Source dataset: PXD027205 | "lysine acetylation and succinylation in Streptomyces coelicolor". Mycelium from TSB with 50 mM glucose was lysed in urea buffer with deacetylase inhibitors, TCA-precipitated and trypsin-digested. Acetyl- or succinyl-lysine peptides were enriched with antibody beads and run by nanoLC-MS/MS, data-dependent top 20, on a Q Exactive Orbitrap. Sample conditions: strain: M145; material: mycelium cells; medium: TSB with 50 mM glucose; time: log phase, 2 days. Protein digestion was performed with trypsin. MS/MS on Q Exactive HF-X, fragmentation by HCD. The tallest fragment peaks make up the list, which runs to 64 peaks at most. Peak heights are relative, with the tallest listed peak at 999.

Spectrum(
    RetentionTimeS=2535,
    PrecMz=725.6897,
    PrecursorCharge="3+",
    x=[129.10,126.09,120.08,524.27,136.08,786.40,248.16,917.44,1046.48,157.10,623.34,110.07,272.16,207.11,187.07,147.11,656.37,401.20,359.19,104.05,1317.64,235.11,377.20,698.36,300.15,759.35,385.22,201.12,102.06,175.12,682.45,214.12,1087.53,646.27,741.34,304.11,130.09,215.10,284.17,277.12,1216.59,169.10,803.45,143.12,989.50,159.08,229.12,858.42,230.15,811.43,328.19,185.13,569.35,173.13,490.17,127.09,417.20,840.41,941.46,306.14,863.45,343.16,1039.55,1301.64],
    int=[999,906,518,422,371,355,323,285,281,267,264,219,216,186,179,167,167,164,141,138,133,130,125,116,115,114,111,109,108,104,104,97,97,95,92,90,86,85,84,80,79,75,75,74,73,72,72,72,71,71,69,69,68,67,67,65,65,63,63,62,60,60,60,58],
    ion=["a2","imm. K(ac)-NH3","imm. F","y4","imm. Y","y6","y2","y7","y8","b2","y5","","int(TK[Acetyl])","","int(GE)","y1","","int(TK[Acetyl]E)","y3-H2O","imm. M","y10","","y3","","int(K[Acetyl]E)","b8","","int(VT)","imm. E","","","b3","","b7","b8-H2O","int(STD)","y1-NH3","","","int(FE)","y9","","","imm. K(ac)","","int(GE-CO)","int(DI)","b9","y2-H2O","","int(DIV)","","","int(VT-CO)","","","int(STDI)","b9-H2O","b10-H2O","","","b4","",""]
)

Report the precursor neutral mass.
Neutral mass: 2174.047 Da; formula: (m/z − 1.00728) × 3.

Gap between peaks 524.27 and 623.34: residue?
Subtraction gives 99.07, which matches the residue mass of valine (V) (99.07).

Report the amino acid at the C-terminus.
Residue: lysine (K).

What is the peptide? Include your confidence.
1. GVGESTDIVTK[Acetyl]EMYVFETK, probability 0.99

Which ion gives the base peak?
m/z 129.10 is labelled a2, which refers to the first 2 residues (GV), charge 1+, minus CO.

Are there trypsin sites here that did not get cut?
No missed sites.